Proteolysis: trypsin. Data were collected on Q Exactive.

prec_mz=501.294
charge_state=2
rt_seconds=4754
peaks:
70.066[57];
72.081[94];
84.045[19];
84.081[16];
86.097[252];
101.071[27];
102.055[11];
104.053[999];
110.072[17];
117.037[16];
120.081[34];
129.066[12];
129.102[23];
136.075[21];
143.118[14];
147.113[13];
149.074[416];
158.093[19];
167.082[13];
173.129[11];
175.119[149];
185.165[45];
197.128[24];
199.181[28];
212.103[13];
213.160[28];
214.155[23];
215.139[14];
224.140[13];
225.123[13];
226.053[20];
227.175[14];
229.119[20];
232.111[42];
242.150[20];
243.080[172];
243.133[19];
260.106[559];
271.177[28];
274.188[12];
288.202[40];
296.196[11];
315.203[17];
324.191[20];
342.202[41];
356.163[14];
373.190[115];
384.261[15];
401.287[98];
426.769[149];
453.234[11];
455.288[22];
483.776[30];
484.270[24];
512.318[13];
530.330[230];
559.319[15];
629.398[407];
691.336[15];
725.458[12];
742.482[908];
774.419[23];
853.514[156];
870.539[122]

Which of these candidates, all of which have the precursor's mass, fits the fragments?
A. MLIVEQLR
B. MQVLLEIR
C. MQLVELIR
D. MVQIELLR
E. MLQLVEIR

(C)
Counting the matched b and y ions gives 3 for A, 6 for B, 10 for C, 5 for D and 6 for E.

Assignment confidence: secure, 99%
Peak annotations: {"72.081": "immonium V", "84.045": "immonium E-18", "86.097": "immonium L/I", "101.071": "immonium Q", "102.055": "immonium E", "104.053": "immonium M", "158.093": "y1-17", "175.119": "y1", "185.165": "internal-LV-28", "199.181": "internal-LI-28", "213.160": "internal-LV", "214.155": "internal-QL-28", "215.139": "internal-EL-28", "225.123": "internal-EL-18", "227.175": "internal-LI", "229.119": "internal-VE", "232.111": "a2", "242.150": "internal-QL", "243.080": "b2-17", "243.133": "internal-EL", "260.106": "b2", "271.177": "y2-17", "288.202": "y2", "315.203": "y5(2+)", "324.191": "internal-LVE-18", "342.202": "internal-LVE", "356.163": "b3-17", "373.190": "b3", "384.261": "y3-17", "401.287": "y3", "426.769": "y7-18(2+)", "455.288": "internal-LVEL", "512.318": "y4-18", "530.330": "y4", "629.398": "y5", "725.458": "y6-17", "742.482": "y6", "853.514": "y7-17", "870.539": "y7"}